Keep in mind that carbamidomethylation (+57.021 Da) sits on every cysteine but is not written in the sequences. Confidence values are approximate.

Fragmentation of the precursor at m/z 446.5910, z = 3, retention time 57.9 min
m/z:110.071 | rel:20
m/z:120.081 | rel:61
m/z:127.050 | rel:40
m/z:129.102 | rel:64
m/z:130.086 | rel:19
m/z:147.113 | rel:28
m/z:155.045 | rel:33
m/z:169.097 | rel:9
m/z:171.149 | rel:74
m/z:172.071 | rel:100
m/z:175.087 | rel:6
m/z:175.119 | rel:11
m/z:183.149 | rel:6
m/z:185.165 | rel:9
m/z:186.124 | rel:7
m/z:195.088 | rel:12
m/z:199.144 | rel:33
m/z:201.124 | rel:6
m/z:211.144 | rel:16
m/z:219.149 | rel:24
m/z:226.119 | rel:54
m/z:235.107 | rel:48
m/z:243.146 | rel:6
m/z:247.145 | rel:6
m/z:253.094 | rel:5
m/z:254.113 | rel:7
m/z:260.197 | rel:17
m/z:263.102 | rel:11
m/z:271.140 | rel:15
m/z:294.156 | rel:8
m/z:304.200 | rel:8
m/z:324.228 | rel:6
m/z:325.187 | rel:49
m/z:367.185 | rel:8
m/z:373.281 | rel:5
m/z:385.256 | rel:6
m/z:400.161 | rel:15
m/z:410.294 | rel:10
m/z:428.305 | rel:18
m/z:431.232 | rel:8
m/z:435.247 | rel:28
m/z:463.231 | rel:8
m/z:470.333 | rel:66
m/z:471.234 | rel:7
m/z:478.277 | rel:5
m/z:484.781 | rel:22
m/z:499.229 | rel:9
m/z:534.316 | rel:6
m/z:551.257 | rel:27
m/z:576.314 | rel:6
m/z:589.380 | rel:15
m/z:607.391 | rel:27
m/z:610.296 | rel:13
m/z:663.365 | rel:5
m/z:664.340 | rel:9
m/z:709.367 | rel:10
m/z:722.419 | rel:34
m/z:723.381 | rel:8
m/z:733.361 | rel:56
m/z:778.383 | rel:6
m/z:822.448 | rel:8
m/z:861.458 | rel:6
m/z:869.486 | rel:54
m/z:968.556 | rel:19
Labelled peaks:
ion	m/z
y1+ +K	147.113
y2+ +I	260.197
y3+ +L	373.281
y4+ +P	470.333
y5+ +H	607.391
y5++	304.200
y6+ +D	722.419
y7+ +F	869.486
y7++	435.247
y8+ +V	968.556
y8++	484.781
y9++ +V	534.316
b2+ +GN	172.071
b3+ +V	271.140
y1-H2O+	129.102
y1-NH3+	130.086
b2-NH3+	155.045
b3-NH3+	254.113
a3+	243.146
internal-VV-CO	171.149
internal-PL-CO	183.149
internal-VV	199.144
internal-PL	211.144
internal-VF-CO	219.149
internal-FD-CO	235.107
internal-VF	247.145
internal-DH	253.094
internal-FD	263.102
internal-PLI	324.228
internal-FDH	400.161
internal-DHPL	463.231
internal-VFDH	499.229
Imm-H	110.071
Imm-F	120.081
Peptide call: GNVVVFDHPLIK
Certainty: very high
Modified residues: none
Calculated mass: 1336.7503 Da
Share of listed intensity explained: 67%
Bonds covered: 10 of 11
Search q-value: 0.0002
Neutral mass: 1336.751 Da
Residues whose order the peaks leave open: G1-N2

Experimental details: Peptides were produced with trypsin as the protease. These are HCD spectra acquired on Orbitrap Exploris 480.